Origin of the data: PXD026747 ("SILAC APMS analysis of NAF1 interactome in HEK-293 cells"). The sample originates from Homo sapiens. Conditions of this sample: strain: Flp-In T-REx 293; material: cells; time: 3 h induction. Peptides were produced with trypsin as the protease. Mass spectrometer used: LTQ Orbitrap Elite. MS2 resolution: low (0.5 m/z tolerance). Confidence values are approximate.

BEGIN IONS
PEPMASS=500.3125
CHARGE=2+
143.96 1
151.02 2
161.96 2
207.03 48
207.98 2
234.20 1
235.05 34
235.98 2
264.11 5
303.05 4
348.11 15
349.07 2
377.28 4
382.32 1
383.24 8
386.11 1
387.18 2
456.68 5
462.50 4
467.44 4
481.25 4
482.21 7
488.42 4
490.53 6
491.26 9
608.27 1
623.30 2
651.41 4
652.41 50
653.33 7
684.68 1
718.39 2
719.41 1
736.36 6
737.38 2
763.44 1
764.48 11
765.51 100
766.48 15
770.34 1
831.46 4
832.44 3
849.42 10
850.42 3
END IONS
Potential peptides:
1. SFLFQLLK[Label:2H(4)] - 0.99
Bond coverage: 6 of 7; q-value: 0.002; From protein: Cyclin-dependent kinase 5 (CDK5, Q00535); Taxon: Homo sapiens; Observed mass: 998.610 Da; Residues the ladder does not order: F4-Q5
Interpreted peaks: 765.51 is y6, 652.41 is y5, 207.03 is a2, 235.05 is b2, 348.11 is b3, 766.48 is y6 iso1, 849.42 is b7, 491.26 is precursor-H2O^2, 383.24 is y6^2, 653.33 is y5 iso1, 736.36 is b6, 264.11 is y2, 456.68 is y7^2, 831.46 is b7-H2O, 377.28 is y3, 850.42 is b7 iso1, 151.02 is y1, 718.39 is b6-H2O, 623.30 is b5, 737.38 is b6 iso1